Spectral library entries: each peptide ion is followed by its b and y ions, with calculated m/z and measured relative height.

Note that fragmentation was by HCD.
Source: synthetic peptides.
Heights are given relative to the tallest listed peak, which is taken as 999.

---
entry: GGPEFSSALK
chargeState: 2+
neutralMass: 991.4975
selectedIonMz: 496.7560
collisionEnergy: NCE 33
mz: [115.0502, 147.1128, 212.1030, 260.1969, 331.2340, 341.1456, 418.2660, 439.7346, 468.2453, 505.2980, 652.3665, 781.4091, 878.4618]
intensity: [44, 293, 136, 159, 76, 68, 115, 875, 28, 377, 999, 639, 107]
label: ["b2", "y1", "b3", "y2", "y3", "b4", "y4", "y8 2+", "y9 2+", "y5", "y6", "y7", "y8"]

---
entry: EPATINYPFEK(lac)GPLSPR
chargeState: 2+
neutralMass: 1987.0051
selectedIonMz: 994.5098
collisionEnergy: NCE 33
mz: [175.1190, 227.1026, 272.1717, 298.1397, 359.2037, 399.1874, 472.2878, 512.2715, 569.3406, 600.3246, 626.3144, 626.3621, 681.8563, 789.3777, 826.4781, 955.5207, 1102.5891, 1199.6418, 1362.7052, 1476.7482, 1589.8323, 1690.8799, 1761.9170]
intensity: [48, 19, 84, 11, 56, 40, 8, 14, 62, 49, 13, 147, 24, 17, 131, 58, 81, 999, 255, 411, 110, 45, 32]
label: ["y1", "b2", "y2", "b3", "y3", "b4", "y4", "b5", "y5", "y10 2+", "b6", "y6", "y11 2+", "b7", "y7", "y8", "y9", "y10", "y11", "y12", "y13", "y14", "y15"]

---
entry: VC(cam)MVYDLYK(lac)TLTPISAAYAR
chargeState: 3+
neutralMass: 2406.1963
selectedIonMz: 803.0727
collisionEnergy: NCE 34
mz: [175.1190, 246.1561, 409.2194, 424.7349, 475.2587, 480.2565, 551.2936, 638.3256, 751.4097, 848.4625, 949.5101, 1062.5942, 1163.6418, 1363.7579, 1526.8213]
intensity: [61, 17, 29, 67, 25, 42, 56, 234, 65, 999, 385, 151, 194, 36, 13]
label: ["y1", "y2", "y3", "y8 2+", "y9 2+", "y4", "y5", "y6", "y7", "y8", "y9", "y10", "y11", "y12", "y13"]

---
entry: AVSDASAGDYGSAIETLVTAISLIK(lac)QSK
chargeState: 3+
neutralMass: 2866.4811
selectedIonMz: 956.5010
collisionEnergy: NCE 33
mz: [147.1128, 171.1128, 234.1448, 258.1448, 362.2034, 373.1718, 438.2635, 444.2089, 531.2409, 562.3195, 602.2780, 675.4036, 774.3264, 788.4876, 875.5197, 937.3898, 988.6037, 1059.6409, 1152.4803, 1160.6885, 1259.7570]
intensity: [431, 271, 228, 106, 340, 106, 133, 152, 104, 795, 90, 403, 124, 326, 999, 90, 520, 392, 279, 638, 407]
label: ["y1", "b2", "y2", "b3", "y3", "b4", "y7 2+", "b5", "b6", "y4", "b7", "y5", "b9", "y6", "y7", "b10", "y8", "y9", "b13", "y10", "y11"]

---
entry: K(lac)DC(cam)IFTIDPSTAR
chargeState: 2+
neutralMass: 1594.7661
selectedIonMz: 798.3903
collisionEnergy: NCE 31
mz: [175.1190, 246.1561, 316.1503, 347.2037, 434.2358, 475.7362, 476.1810, 504.2614, 531.2885, 589.2650, 640.8188, 646.3155, 759.3995, 860.4472, 1007.5156, 1120.5997, 1162.5449, 1350.6246, 1421.6617]
intensity: [226, 23, 319, 23, 21, 9, 6, 34, 999, 16, 12, 219, 88, 247, 503, 105, 8, 6, 3]
label: ["y1", "y2", "b2", "y3", "y4", "b7 2+", "b3", "y9 2+", "y5", "b4", "y11 2+", "y6", "y7", "y8", "y9", "y10", "b9", "b11", "b12"]

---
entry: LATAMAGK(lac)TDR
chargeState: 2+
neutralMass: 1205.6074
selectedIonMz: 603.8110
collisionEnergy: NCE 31
mz: [175.1190, 185.1284, 286.1761, 290.1459, 324.6692, 360.1878, 391.1936, 425.7080, 488.2537, 511.7504, 591.3097, 616.3123, 648.3311, 719.3682, 816.4284, 850.4088, 921.4459, 1022.4935, 1032.5031, 1093.5306]
intensity: [457, 571, 277, 63, 31, 30, 85, 89, 43, 44, 102, 4, 785, 999, 7, 905, 505, 500, 26, 141]
label: ["y1", "b2", "b3", "y2", "y5 2+", "y6 2+", "y3", "y7 2+", "b5", "y9 2+", "y4", "b7", "y5", "y6", "b8", "y7", "y8", "y9", "b10", "y10"]

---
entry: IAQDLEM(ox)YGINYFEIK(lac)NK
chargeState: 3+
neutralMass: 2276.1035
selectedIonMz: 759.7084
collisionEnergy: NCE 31
mz: [147.1128, 185.1284, 261.1557, 287.6816, 313.1870, 428.2140, 461.2718, 507.2687, 541.2980, 564.2902, 574.3559, 703.3985, 804.3923, 817.3760, 850.4669, 1013.5302, 1037.4608, 1127.5731, 1264.5878]
intensity: [213, 169, 224, 20, 91, 101, 408, 88, 82, 50, 361, 578, 18, 34, 999, 253, 192, 245, 57]
label: ["y1", "b2", "y2", "y4 2+", "b3", "b4", "y3", "y7 2+", "b5", "y8 2+", "y4", "y5", "y12 2+", "b7", "y6", "y7", "b9", "y8", "b11"]

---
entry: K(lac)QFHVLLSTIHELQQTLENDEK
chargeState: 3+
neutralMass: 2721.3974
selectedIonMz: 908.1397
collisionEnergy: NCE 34
mz: [147.1128, 276.1554, 329.1819, 391.1823, 476.2504, 505.2253, 613.3093, 634.2679, 688.8879, 712.3777, 742.3548, 747.3519, 753.4092, 809.9512, 825.4617, 848.3996, 873.9805, 938.0098, 938.5458, 976.4582, 988.5336, 1006.0208, 1025.5779, 1055.5549, 1104.5167, 1109.5969, 1126.6255, 1217.6008, 1239.7096, 1346.6434, 1483.7023]
intensity: [609, 853, 914, 193, 529, 737, 601, 551, 402, 575, 517, 353, 990, 197, 578, 667, 344, 259, 650, 197, 240, 295, 175, 192, 383, 473, 159, 999, 338, 500, 414]
label: ["y1", "y2", "b2", "y3", "b3", "y4", "b4", "y5", "b11 2+", "b5", "y12 2+", "y6", "b12 2+", "b13 2+", "b6", "y7", "b14 2+", "b15 2+", "b7", "y8", "b16 2+", "y17 2+", "b8", "y18 2+", "y9", "b18 2+", "b9", "y10", "b10", "y11", "y12"]

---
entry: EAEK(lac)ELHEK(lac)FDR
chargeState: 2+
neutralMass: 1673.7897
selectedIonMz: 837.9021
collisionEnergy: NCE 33
mz: [175.1190, 201.0870, 290.1459, 330.1296, 437.2143, 452.2196, 508.7616, 530.2457, 573.2829, 637.3304, 659.2883, 673.3409, 737.8622, 766.3730, 772.3723, 773.3808, 903.4319, 909.4312, 1016.5160, 1038.4739, 1145.5586, 1238.5900, 1345.6747, 1385.6583, 1474.7173, 1500.6853]
intensity: [457, 136, 93, 59, 212, 122, 75, 115, 57, 391, 105, 330, 177, 579, 47, 163, 999, 110, 631, 99, 585, 67, 176, 16, 76, 65]
label: ["y1", "b2", "y2", "b3", "y3", "y6 2+", "y7 2+", "b4", "y8 2+", "y4", "b5", "y9 2+", "y10 2+", "y5", "b6", "y11 2+", "y6", "b7", "y7", "b8", "y8", "b9", "y9", "b10", "y10", "b11"]

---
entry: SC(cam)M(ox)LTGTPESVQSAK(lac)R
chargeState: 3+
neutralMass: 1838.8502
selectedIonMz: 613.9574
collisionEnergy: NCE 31
mz: [175.1190, 267.1557, 375.2350, 446.2722, 533.3042, 537.2829, 587.8068, 609.2371, 661.3628, 666.2585, 760.4312, 847.4632, 876.9164, 976.5058, 1073.5586, 1231.6277]
intensity: [376, 26, 169, 201, 780, 553, 21, 17, 999, 91, 393, 476, 8, 185, 179, 14]
label: ["y1", "y4 2+", "y2", "y3", "y4", "y9 2+", "y10 2+", "b5", "y5", "b6", "y6", "y7", "y15 2+", "y8", "y9", "y11"]

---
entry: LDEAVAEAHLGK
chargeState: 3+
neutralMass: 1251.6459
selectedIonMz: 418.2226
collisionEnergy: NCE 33
mz: [147.1128, 204.1343, 227.6423, 229.1183, 317.2183, 327.6821, 358.1609, 363.2007, 412.7349, 429.1980, 448.2534, 454.2773, 525.3143, 654.3569, 725.3940, 824.4625, 895.4996]
intensity: [227, 211, 20, 349, 248, 30, 61, 106, 36, 36, 19, 269, 350, 387, 999, 270, 145]
label: ["y1", "y2", "y4 2+", "b2", "y3", "y6 2+", "b3", "y7 2+", "y8 2+", "b4", "y9 2+", "y4", "y5", "y6", "y7", "y8", "y9"]